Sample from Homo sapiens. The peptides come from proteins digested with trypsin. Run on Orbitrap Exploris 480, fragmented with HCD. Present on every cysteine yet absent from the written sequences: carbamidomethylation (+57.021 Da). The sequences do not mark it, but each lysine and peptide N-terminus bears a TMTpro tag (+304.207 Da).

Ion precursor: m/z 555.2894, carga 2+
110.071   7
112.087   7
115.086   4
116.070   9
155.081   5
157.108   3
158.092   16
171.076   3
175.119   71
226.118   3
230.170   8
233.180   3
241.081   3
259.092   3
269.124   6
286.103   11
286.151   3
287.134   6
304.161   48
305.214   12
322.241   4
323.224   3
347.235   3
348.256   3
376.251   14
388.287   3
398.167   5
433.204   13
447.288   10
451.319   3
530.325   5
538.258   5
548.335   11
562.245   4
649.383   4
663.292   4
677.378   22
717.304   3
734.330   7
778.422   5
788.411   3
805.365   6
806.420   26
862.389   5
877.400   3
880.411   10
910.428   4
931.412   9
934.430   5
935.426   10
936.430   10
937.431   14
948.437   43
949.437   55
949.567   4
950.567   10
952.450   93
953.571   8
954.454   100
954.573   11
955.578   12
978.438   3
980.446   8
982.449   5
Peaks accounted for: 175.119 y1, 304.161 y2, 433.204 y3, 663.292 y5, 734.330 y6, 376.251 b1, 447.288 b2, 677.378 b4, 806.420 b5, 157.108 y1-H2O, 158.092 y1-NH3, 286.151 y2-H2O, 287.134 y2-NH3, 717.304 y6-NH3, 788.411 b5-H2O, 348.256 a1, 548.335 a3, 649.383 a4, 778.422 a5, 112.087 imm. R-NH3, 305.214 intact tag
Top candidate: AAQ[Deamidated]TEER
ID confidence: 50%
Alternatives: AAQ[Deamidated]ETER (prob. 20%); something else (prob. 30%)
Measured neutral mass: 1108.564 Da